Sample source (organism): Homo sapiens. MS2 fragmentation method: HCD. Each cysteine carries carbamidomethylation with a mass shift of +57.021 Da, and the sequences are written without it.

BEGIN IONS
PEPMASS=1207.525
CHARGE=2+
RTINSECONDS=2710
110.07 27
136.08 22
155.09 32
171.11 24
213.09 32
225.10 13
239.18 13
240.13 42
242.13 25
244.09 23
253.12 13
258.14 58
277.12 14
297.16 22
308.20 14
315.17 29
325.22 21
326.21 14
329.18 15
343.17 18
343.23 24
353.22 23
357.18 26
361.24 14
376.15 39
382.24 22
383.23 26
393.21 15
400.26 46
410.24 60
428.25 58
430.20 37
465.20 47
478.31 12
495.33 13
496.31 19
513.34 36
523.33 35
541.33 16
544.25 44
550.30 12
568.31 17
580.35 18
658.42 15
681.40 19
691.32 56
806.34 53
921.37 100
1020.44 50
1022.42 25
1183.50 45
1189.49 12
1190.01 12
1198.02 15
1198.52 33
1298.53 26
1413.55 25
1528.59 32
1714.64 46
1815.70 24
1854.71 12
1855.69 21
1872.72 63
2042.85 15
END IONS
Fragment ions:
410.24  b_5-H2O
258.14  b_3
428.25  b_5
400.26  a_5
240.13  b_3-H2O
513.34  a_6
523.33  b_6-H2O
1198.52  prec-H2O^2+
315.17  internal-GSLG
110.07  immonium H
171.11  b_2
353.22  b_4-H2O
136.08  immonium Y
1855.69  y_17-H2O
681.40  b_8-H2O
580.35  b_7-H2O
541.33  b_6
329.18  internal-GLGT
225.10  y_2-H2O
ID: IGSLGLGTGEDDDYVDDFNSTSH (tentative)
Observed mass: 2413.035 Da